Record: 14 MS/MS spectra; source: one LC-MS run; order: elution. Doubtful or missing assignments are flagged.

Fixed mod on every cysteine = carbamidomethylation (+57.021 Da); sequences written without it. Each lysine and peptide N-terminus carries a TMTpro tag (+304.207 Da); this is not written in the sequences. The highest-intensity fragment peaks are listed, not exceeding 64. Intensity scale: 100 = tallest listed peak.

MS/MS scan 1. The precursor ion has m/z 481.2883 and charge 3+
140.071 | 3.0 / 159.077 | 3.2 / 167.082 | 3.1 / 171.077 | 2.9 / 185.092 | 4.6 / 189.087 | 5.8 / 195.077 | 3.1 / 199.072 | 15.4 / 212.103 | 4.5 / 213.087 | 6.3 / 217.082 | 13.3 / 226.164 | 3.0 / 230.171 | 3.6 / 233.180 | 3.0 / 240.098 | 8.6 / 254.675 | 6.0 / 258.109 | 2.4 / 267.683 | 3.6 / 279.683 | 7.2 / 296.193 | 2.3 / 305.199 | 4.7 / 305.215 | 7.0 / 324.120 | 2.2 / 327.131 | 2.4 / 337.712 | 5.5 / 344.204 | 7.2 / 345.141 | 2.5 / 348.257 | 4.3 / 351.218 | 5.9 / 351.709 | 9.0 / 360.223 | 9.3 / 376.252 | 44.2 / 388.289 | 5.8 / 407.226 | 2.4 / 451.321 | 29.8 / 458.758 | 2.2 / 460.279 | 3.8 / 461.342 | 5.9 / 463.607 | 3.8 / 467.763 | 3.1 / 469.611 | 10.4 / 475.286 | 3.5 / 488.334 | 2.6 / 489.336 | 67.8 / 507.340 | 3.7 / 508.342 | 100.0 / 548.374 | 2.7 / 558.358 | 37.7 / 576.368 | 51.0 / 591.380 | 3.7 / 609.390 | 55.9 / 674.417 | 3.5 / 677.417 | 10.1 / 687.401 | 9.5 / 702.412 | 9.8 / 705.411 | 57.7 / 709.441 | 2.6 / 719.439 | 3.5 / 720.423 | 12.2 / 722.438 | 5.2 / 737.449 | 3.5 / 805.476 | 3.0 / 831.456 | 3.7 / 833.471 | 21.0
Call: AISEQTGK (confidence 99%)
Modified residues: only the fixed ones | Mass error: -0.2 ppm | Matched intensity: 82% | Organism: Mus musculus
Peaks accounted for: 159.077 internal-TG, 189.087 internal-SE-28, 199.072 internal-SE-18, 217.082 internal-SE, 226.164 y1^2, 240.098 internal-EQ-18, 254.675 y2^2, 258.109 internal-EQ, 296.193 y3-18^2, 305.199 y3^2, 305.215 tag ion, 327.131 internal-SEQ-18, 345.141 internal-SEQ, 348.257 a1, 360.223 y4-18^2, 376.252 b1, 451.321 y1, 461.342 a2, 475.286 parent-18^3, 489.336 b2, 508.342 y2, 548.374 a3, 558.358 b3-18, 576.368 b3, 591.380 y3-18, 609.390 y3, 677.417 a4, 687.401 b4-18, 705.411 b4, 719.439 y4-18, 720.423 y4-17, 737.449 y4, 805.476 a5, 833.471 b5

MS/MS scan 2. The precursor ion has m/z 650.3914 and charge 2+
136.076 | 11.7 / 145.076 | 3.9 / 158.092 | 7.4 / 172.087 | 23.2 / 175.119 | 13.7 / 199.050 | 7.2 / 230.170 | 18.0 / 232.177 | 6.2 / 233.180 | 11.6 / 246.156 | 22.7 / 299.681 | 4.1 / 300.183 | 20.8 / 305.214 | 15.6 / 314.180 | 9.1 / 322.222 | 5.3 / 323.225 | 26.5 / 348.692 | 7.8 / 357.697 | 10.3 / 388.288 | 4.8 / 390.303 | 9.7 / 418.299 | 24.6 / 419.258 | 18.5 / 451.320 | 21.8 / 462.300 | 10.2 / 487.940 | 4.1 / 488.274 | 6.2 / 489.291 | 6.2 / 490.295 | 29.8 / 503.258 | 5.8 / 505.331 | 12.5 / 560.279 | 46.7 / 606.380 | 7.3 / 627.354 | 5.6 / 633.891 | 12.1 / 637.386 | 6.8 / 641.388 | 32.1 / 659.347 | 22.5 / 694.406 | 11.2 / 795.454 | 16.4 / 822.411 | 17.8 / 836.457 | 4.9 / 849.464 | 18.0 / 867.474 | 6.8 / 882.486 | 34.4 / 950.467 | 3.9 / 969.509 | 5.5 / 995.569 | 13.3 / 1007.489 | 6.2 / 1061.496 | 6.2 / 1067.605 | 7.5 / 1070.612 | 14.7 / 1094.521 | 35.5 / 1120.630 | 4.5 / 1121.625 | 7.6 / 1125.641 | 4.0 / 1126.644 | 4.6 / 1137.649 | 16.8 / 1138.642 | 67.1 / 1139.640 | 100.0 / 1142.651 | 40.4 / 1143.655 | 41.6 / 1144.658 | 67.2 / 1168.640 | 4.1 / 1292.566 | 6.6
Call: LSTGGEK (confidence 95%)
Modified residues: only the fixed ones | Mass error: -0.7 ppm | Matched intensity: 19%
Peaks accounted for: 305.214 tag ion, 390.303 a1, 418.299 b1, 451.320 y1, 505.331 b2, 606.380 b3, 637.386 y3, 641.388 parent-18^2, 694.406 y4, 795.454 y5, 849.464 b6, 882.486 y6

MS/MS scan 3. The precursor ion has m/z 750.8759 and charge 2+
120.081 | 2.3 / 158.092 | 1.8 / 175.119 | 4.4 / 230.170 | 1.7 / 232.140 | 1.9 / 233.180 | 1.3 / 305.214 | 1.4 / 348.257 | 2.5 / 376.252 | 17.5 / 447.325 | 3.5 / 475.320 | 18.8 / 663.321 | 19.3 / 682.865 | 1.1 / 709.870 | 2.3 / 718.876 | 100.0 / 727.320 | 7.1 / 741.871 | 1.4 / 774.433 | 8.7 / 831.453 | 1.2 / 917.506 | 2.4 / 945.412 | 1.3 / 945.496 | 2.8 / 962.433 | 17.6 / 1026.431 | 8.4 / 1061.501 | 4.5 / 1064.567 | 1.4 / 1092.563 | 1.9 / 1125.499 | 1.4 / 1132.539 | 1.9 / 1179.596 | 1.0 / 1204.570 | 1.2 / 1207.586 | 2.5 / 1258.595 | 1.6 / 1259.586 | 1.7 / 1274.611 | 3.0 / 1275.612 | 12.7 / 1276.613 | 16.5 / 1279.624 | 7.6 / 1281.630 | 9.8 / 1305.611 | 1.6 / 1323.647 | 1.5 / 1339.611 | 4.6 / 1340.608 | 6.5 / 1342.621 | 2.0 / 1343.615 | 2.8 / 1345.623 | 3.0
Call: AVPSDGNFSM[Oxidation]R (confidence 99%)
Modified residues: oxidation on M10 | Mass error: +0.6 ppm | Matched intensity: 72% | Organism: Mus musculus
Peaks accounted for: 120.081 imm. F, 158.092 y1-17, 175.119 y1, 305.214 tag ion, 348.257 a1, 376.252 b1, 447.325 a2, 475.320 b2, 663.321 y6-64, 718.876 parent-64^2, 727.320 y6, 741.871 parent-18^2, 774.433 b5, 831.453 b6, 917.506 a7, 945.496 b7, 962.433 y9-64, 1026.431 y9, 1061.501 y10-64, 1064.567 a8, 1092.563 b8, 1125.499 y10, 1179.596 b9

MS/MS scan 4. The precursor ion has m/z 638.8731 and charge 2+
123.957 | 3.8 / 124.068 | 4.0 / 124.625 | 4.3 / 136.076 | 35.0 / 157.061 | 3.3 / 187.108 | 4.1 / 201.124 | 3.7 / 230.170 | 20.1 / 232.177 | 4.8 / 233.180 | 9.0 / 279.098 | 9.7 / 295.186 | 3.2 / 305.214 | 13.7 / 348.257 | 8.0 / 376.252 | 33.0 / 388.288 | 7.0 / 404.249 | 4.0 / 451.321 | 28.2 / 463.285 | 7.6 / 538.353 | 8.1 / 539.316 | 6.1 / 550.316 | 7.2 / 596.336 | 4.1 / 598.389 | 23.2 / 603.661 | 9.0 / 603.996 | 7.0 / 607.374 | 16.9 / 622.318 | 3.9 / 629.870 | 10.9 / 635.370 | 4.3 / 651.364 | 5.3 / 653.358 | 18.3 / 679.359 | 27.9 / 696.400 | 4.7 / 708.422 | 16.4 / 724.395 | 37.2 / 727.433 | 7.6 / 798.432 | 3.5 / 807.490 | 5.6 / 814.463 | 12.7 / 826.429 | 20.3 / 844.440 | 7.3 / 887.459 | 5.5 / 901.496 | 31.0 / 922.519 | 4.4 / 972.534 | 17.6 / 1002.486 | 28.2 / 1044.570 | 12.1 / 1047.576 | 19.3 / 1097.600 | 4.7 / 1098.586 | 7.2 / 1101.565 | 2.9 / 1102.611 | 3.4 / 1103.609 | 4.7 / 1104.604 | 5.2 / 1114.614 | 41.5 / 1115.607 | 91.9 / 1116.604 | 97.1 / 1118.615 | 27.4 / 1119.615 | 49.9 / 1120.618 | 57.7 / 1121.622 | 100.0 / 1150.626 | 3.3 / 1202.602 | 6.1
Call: no peptide assigned

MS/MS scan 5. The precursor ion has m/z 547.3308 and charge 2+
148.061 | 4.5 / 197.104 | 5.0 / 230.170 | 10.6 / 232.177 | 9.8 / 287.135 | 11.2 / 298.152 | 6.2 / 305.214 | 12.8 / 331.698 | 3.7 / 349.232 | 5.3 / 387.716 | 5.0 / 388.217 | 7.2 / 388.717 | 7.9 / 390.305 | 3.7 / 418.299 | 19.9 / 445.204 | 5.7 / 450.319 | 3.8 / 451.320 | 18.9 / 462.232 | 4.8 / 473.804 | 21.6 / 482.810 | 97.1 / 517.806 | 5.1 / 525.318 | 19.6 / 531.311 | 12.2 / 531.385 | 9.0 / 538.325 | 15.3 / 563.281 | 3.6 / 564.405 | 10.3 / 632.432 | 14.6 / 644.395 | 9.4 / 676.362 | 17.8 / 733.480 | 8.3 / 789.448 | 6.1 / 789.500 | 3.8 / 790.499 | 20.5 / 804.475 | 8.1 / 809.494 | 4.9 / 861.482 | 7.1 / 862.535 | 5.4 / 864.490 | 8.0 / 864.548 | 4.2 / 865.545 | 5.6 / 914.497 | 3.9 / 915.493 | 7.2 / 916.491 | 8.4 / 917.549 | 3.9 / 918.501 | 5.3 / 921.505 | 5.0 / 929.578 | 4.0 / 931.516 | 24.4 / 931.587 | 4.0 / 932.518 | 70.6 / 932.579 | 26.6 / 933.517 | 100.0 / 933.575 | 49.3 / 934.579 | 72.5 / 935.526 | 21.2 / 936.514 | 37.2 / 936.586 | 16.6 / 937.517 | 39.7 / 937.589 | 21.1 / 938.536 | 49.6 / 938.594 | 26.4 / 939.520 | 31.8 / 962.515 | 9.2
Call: LLTTGRE (confidence 90%)
Modified residues: only the fixed ones | Mass error: +0.6 ppm | Matched intensity: 16% | Organism: Mus musculus
Peaks accounted for: 148.061 y1, 287.135 y2-17, 305.214 tag ion, 390.305 a1, 418.299 b1, 445.204 y4-17, 462.232 y4, 473.804 b6^2, 531.385 b2, 538.325 parent-18^2, 563.281 y5, 632.432 b3, 676.362 y6, 733.480 b4, 790.499 b5, 929.578 b6-17

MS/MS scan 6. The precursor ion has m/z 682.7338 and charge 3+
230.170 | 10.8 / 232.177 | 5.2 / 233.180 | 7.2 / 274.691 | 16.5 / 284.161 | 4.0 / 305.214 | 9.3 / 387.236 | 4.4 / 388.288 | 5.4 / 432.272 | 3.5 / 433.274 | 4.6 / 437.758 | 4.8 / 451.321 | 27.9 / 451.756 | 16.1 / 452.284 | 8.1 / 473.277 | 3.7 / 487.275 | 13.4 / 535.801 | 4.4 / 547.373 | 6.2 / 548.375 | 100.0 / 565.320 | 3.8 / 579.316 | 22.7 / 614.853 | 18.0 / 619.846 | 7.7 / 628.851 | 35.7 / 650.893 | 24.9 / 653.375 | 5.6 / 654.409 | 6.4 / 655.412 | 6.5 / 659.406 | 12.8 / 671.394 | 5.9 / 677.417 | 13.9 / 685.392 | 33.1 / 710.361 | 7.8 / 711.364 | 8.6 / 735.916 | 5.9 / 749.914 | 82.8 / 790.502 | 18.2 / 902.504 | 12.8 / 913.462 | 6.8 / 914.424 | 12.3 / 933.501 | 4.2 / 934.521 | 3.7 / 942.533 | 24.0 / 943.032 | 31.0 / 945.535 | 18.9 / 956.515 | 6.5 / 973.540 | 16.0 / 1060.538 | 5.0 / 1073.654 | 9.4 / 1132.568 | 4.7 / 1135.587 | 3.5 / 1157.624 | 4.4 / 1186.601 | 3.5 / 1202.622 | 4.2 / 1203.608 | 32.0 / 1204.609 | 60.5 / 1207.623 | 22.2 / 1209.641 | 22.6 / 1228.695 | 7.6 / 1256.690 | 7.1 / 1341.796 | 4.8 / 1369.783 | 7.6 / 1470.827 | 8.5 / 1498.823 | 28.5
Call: RTPNEAPSVLEPK (confidence 99%)
Modified residues: only the fixed ones | Mass error: +1.4 ppm | Matched intensity: 56% | Organism: Mus musculus
Peaks accounted for: 274.691 y2^2, 284.161 internal-PSV, 305.214 tag ion, 387.236 b4^2, 451.321 y1, 451.756 b5^2, 487.275 b6^2, 535.801 b7^2, 548.375 y2, 579.316 b8^2, 619.846 b9-18^2, 628.851 b9^2, 659.406 y3-18, 677.417 y3, 685.392 b10^2, 749.914 b11^2, 790.502 y4, 902.504 b5, 956.515 b6-17, 973.540 b6, 1073.654 y7, 1157.624 b8, 1228.695 a9, 1256.690 b9, 1369.783 b10, 1470.827 a11, 1498.823 b11

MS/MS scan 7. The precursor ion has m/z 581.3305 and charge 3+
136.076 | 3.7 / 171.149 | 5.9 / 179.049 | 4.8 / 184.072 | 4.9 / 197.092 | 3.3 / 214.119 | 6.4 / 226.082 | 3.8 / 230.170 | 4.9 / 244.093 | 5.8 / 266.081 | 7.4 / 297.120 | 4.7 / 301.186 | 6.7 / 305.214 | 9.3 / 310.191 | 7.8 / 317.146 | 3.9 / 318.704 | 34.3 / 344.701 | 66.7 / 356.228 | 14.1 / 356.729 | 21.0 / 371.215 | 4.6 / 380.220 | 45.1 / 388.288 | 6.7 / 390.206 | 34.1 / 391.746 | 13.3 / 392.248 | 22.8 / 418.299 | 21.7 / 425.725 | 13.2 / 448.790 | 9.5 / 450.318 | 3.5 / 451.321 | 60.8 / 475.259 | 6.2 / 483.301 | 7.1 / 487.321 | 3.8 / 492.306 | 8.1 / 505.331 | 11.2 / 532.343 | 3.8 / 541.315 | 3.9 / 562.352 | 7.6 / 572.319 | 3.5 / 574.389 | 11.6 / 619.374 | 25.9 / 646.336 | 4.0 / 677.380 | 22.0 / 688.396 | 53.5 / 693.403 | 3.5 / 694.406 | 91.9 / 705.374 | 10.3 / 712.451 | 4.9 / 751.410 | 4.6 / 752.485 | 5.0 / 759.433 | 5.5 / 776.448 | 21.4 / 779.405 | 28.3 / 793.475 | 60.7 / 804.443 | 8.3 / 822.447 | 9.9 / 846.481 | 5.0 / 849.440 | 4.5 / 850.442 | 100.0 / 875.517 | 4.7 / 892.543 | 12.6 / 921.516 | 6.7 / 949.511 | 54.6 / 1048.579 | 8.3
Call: none found

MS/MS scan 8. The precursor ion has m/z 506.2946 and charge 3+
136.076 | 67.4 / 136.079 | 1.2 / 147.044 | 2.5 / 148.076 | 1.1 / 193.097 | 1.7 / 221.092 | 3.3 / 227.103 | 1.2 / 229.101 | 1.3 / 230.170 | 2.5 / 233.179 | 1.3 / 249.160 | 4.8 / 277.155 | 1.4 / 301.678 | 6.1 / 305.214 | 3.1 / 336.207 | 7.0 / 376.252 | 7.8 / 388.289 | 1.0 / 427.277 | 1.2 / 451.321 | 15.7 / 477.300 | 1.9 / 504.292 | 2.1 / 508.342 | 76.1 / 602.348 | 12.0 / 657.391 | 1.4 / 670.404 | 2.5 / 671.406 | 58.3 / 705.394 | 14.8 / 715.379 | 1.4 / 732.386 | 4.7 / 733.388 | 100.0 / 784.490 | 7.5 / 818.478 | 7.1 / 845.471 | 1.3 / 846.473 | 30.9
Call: AEPMIYGK (confidence 99%)
Modified residues: only the fixed ones | Mass error: +0.2 ppm | Matched intensity: 94% | Organism: Mus musculus
Peaks accounted for: 136.076 imm. Y, 193.097 internal-YG-28, 221.092 internal-YG, 227.103 internal-EP, 229.101 internal-PM, 249.160 internal-IY-28, 277.155 internal-IY, 305.214 tag ion, 336.207 y3^2, 376.252 b1, 451.321 y1, 477.300 a2, 508.342 y2, 602.348 b3, 671.406 y3, 705.394 a4, 715.379 b4-18, 733.388 b4, 784.490 y4, 818.478 a5, 846.473 b5

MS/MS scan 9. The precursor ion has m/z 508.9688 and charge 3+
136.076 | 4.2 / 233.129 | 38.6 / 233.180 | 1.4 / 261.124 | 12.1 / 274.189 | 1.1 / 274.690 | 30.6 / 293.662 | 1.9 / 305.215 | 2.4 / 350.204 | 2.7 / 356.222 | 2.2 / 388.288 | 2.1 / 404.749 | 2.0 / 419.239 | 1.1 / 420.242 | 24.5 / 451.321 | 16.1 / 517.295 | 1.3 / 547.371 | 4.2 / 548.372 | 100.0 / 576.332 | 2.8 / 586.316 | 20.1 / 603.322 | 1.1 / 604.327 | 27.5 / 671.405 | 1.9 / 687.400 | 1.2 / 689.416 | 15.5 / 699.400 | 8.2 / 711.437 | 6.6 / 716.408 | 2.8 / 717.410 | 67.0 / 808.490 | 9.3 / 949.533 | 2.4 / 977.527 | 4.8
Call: DPSLPYPK (confidence 99%)
Modified residues: only the fixed ones | Mass error: +0.1 ppm | Matched intensity: 95% | Organism: Mus musculus
Peaks accounted for: 136.076 imm. Y, 233.129 internal-PY-28, 261.124 internal-PY, 274.690 y2^2, 305.215 tag ion, 356.222 y3^2, 404.749 y4^2, 420.242 b1, 451.321 y1, 517.295 b2, 548.372 y2, 576.332 a3, 586.316 b3-18, 604.327 b3, 689.416 a4, 699.400 b4-18, 711.437 y3, 717.410 b4, 808.490 y4, 949.533 a6, 977.527 b6

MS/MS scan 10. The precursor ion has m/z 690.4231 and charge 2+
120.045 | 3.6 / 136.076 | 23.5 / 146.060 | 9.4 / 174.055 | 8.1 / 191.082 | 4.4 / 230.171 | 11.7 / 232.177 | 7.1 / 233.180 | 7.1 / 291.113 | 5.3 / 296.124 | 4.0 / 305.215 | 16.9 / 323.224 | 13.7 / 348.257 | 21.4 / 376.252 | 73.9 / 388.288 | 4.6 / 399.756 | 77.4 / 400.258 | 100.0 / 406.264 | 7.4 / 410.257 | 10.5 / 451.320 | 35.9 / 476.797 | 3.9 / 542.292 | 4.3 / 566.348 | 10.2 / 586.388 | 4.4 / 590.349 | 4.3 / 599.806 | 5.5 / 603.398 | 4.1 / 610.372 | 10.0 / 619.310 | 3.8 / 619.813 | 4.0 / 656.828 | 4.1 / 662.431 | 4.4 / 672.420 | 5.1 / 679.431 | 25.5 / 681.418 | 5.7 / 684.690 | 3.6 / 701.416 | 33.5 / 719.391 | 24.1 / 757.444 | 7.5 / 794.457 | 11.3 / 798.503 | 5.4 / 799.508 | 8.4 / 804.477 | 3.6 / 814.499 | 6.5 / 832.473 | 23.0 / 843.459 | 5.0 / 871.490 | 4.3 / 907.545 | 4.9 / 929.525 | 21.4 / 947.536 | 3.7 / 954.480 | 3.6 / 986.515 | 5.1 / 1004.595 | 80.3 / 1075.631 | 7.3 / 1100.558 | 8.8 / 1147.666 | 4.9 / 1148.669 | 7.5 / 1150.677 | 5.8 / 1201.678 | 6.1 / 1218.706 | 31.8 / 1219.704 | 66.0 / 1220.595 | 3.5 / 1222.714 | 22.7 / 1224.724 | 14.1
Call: APLDLDK (confidence 99%)
Modified residues: only the fixed ones | Mass error: -0.0 ppm | Matched intensity: 36% | Organism: Mus musculus
Peaks accounted for: 305.215 tag ion, 348.257 a1, 376.252 b1, 451.320 y1, 566.348 y2, 586.388 b3, 679.431 y3, 681.418 parent-18^2, 701.416 b4, 794.457 y4, 814.499 b5, 907.545 y5, 929.525 b6, 1004.595 y6

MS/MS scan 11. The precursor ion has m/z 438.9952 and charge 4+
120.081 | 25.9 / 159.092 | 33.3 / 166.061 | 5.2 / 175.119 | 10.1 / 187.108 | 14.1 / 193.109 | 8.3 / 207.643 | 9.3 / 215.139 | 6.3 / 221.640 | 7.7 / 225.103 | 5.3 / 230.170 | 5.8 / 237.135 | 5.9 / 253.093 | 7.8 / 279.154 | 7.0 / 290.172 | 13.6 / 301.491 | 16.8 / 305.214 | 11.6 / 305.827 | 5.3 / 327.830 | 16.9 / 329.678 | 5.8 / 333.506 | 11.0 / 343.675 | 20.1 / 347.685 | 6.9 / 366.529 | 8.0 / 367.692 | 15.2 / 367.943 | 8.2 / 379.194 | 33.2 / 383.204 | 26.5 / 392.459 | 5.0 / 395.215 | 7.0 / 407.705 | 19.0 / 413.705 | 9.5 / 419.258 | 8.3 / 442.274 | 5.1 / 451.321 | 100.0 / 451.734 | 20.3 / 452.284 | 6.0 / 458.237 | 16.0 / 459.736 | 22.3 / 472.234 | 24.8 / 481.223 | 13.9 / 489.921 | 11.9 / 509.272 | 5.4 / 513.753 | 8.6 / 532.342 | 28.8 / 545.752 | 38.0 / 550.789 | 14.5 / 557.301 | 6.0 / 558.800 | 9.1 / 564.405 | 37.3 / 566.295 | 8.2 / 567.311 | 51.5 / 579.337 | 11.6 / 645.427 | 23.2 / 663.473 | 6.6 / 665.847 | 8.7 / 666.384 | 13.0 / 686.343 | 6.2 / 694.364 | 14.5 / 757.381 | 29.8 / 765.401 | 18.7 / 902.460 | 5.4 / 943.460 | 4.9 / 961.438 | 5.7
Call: HDEAWM[Oxidation]VLK (confidence 99%)
Modified residues: oxidation on M6 | Mass error: -0.5 ppm | Matched intensity: 38% | Organism: Mus musculus
Peaks accounted for: 159.092 imm. W, 221.640 b1^2, 279.154 b2^2, 305.214 tag ion, 343.675 b3^2, 379.194 b4^2, 442.274 b1, 451.321 y1, 472.234 b5^2, 545.752 b6^2, 557.301 b2, 564.405 y2, 663.473 y3, 686.343 b3, 757.381 b4, 943.460 b5

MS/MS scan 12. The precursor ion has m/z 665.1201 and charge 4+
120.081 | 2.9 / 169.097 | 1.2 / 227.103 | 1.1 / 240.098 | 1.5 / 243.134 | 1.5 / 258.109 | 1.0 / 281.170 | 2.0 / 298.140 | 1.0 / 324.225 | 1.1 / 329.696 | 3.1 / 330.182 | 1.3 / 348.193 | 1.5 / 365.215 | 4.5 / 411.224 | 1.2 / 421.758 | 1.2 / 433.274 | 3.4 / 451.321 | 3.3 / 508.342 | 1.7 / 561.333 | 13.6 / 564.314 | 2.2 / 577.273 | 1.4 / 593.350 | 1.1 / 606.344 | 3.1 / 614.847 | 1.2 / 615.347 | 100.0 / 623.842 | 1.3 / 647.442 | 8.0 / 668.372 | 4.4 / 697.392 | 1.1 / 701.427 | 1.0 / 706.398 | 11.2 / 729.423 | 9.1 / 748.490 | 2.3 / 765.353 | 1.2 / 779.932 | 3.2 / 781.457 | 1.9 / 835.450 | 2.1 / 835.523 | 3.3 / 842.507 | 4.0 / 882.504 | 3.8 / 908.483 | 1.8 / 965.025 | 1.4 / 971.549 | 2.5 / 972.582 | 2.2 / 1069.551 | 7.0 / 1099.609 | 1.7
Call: QQPALEQFPEAAAHSTPVK (confidence 99%)
Modified residues: only the fixed ones | Mass error: +1.6 ppm | Matched intensity: 36%
Peaks accounted for: 120.081 imm. F, 298.140 internal-PEA, 324.225 y3^2, 411.224 internal-PALE, 433.274 b1, 451.321 y1, 561.333 b2, 577.273 internal-PEAAAH, 593.350 y9^2, 647.442 y3, 697.392 y11-18^2, 701.427 a4, 706.398 y11^2, 729.423 b4, 748.490 y4, 779.932 y12^2, 835.450 y13-17^2, 835.523 y5, 842.507 b5, 908.483 y14^2, 965.025 y15^2, 971.549 b6, 972.582 y6, 1099.609 b7

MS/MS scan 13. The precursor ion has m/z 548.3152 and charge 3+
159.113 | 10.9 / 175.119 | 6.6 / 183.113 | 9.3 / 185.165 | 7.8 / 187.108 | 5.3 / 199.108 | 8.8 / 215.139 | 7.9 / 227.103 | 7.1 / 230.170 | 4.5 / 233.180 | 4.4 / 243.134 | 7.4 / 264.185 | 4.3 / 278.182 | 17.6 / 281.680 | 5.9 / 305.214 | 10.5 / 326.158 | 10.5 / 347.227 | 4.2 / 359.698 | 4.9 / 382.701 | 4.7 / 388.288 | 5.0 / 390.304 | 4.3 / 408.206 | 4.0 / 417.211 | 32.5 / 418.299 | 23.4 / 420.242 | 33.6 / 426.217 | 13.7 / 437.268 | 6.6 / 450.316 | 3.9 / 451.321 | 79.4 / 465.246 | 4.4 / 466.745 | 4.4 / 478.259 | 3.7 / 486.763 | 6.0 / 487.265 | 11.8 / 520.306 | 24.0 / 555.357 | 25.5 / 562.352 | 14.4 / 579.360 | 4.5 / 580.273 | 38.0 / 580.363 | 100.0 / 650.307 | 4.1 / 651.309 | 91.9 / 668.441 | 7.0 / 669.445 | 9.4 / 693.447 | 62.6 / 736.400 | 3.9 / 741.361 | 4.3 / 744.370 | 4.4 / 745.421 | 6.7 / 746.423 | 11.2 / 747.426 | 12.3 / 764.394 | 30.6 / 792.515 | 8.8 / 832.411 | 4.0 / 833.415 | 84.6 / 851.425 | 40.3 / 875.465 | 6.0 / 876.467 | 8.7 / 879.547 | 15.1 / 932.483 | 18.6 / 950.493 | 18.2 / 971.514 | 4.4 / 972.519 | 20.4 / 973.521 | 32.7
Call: CDAISVLEK (confidence 99%)
Modified residues: only the fixed ones | Mass error: -1.2 ppm | Matched intensity: 60% | Organism: Mus musculus
Peaks accounted for: 159.113 internal-SV-28, 187.108 internal-SV, 215.139 internal-LE-28, 243.134 internal-LE, 281.680 y2-18^2, 305.214 tag ion, 347.227 y3^2, 451.321 y1, 465.246 b1, 562.352 y2-18, 580.273 b2, 580.363 y2, 651.309 b3, 693.447 y3, 736.400 a4, 764.394 b4, 792.515 y4, 833.415 b5-18, 851.425 b5, 879.547 y5, 932.483 b6-18, 950.493 b6

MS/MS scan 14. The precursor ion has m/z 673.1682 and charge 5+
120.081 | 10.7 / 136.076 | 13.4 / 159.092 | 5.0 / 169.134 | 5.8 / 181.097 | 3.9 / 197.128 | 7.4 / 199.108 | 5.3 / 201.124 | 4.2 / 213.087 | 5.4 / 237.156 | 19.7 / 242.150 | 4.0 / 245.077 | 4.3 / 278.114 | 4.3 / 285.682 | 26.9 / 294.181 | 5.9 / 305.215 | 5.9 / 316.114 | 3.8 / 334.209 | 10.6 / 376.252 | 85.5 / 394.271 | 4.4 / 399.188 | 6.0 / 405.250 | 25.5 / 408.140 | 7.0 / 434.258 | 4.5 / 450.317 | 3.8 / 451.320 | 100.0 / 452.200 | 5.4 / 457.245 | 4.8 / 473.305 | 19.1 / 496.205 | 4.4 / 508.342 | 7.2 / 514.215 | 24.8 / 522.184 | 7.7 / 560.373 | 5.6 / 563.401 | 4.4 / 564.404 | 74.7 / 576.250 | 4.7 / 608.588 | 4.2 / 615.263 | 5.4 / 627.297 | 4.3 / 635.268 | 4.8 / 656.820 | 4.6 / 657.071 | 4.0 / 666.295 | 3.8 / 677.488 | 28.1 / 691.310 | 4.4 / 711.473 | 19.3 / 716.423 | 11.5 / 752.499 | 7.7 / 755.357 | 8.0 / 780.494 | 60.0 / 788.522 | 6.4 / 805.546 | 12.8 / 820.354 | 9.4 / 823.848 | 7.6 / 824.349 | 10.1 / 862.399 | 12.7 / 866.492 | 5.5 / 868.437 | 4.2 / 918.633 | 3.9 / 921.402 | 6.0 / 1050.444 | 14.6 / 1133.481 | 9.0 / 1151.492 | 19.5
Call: APPPLPPVYSM[Oxidation]ETETPTAEDIQLLK (confidence 90%)
Modified residues: oxidation on M11 | Mass error: +0.7 ppm | Matched intensity: 64% | Organism: Mus musculus
Peaks accounted for: 136.076 imm. Y, 169.134 internal-PV-28, 181.097 internal-TP-18, 197.128 internal-PV, 199.108 internal-TP, 242.150 internal-IQ, 245.077 internal-ED, 294.181 internal-PPV, 305.215 tag ion, 316.114 internal-AED, 376.252 b1, 399.188 internal-PTAE, 405.250 internal-PPPL, 451.320 y1, 457.245 internal-PPVY, 473.305 b2, 514.215 internal-PTAED, 564.404 y2, 627.297 internal-PTAEDI, 677.488 y3, 691.310 internal-PPVYSM[Oxidation], 716.423 y10^2, 752.499 a5, 780.494 b5, 788.522 y4-17, 805.546 y4, 918.633 y5

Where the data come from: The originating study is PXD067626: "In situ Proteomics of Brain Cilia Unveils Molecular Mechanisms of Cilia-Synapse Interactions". Species of origin: Mus musculus. Sample details: extract: streptavidin-enriched biotinylated proteins; fraction: fraction 6. The digestion used trypsin. The spectra were recorded with HCD fragmentation.